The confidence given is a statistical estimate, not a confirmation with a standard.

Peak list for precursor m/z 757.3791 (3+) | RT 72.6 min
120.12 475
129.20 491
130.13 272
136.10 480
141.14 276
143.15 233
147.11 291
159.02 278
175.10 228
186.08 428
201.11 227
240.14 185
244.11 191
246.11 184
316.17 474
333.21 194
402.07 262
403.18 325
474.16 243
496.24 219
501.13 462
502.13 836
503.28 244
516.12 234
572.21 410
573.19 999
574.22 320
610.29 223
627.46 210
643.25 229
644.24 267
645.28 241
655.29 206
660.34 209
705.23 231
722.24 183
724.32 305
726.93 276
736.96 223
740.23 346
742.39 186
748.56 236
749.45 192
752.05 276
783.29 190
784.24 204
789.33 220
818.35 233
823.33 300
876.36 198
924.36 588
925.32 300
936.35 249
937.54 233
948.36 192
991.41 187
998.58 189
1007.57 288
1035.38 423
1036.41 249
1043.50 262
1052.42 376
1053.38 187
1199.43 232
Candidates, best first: {"[+57.0215]-KAFDDAIAELDQLKEESYK": "low, 60%", "KAFD[+57.0215]DAIAELDQLKEESYK": "very low, 15%", "K[+57.0215]AFDDAIAELDQLKEESYK": "very low, 10%"}
The site of the modification is ambiguous.
Organism: Exaiptasia diaphana
Peak identities, assuming the first: 120.12 immonium F; 129.20 b(2)++ or y(1)-H2O+; 136.10 immonium Y; 147.11 y(1)+; 186.08 b(1)+; 240.14 b(2)-NH3+; 655.29 y(5)+; 705.23 b(6)+; 726.93 y(12)++; 783.29 y(6)+ or y(13)++; 818.35 b(7)+; 876.36 y(15)++; 998.58 y(17)-H2O++; 1007.57 y(17)++ or y(8)-NH3+; 1043.50 y(18)++

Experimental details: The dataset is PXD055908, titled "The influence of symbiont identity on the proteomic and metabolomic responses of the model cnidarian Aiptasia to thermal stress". Species: Exaiptasia diaphana. The sample: material: host tissue fraction (symbionts removed). Proteins were digested with trypsin. Recorded with HCD fragmentation (instrument: Orbitrap Fusion Lumos). Fragment masses are of low resolution, good to about 0.5 m/z.